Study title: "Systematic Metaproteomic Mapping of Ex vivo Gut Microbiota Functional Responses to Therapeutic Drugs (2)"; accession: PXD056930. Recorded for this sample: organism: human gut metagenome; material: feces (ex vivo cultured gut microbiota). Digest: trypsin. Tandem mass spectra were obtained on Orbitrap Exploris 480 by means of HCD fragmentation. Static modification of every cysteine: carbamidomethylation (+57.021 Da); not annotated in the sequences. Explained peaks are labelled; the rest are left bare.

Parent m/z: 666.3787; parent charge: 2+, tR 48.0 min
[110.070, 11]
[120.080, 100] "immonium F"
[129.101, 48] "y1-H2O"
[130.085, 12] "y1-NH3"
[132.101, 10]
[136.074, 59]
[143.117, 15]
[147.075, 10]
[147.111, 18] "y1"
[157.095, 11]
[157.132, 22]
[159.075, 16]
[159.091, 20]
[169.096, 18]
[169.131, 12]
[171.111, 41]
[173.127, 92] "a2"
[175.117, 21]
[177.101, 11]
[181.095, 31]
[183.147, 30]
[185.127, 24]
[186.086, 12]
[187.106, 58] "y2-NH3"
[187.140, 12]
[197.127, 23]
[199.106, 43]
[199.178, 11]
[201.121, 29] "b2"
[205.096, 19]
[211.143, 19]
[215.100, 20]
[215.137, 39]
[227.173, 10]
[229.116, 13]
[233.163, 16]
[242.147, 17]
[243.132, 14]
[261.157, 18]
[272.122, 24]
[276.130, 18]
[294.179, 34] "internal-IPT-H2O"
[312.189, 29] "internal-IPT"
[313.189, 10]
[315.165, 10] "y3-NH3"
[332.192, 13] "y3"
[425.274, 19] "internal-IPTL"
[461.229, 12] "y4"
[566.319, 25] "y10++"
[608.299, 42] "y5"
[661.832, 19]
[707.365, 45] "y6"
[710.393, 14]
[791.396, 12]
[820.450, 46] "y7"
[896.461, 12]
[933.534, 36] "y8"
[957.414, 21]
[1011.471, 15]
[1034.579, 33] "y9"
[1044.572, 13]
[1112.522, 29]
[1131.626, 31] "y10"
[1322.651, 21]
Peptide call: SIPTLLVFEQGK - 99%
Modifications: none
Elemental formula: C62H102N14O18
Precursor error: -5.1 ppm
Matched intensity: 46%
Bond coverage: 9 of 11
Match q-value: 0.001
Residues whose order the peaks leave open: S1-I2, Q10-G11